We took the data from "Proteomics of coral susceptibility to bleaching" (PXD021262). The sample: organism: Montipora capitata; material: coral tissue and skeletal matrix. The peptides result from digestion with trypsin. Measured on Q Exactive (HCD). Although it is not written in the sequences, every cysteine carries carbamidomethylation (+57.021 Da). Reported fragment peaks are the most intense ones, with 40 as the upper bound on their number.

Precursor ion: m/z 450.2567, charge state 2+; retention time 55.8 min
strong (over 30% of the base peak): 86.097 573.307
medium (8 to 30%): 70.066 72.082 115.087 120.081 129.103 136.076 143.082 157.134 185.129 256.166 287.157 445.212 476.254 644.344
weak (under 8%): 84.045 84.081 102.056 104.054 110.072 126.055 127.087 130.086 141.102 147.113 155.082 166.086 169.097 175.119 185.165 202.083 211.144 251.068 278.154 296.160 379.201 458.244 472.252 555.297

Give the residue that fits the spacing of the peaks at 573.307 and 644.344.
It works out to 71.037, which fits alanine (A) (residue mass 71.037).

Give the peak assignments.
147.113 is y1 +K, 278.154 is y2 +M, 379.201 is y3 +T, 476.254 is y4 +P, 573.307 is y5 +P, 287.157 is y5^2, 644.344 is y6 +A, 143.082 is b2 +AA, 256.166 is b3 +L, 129.103 is y1-H2O, 130.086 is y1-NH3, 458.244 is y4-H2O, 555.297 is y5-H2O, 115.087 is a2, 141.102 is int. AP-CO, 157.134 is int. AL-CO, 169.097 is int. AP, 185.129 is int. AL, 296.160 is int. PPT, 70.066 is imm P, 84.081 is imm K-NH3, 86.097 is imm L/I, 104.054 is imm M

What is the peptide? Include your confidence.
AALAPPTMK, 99%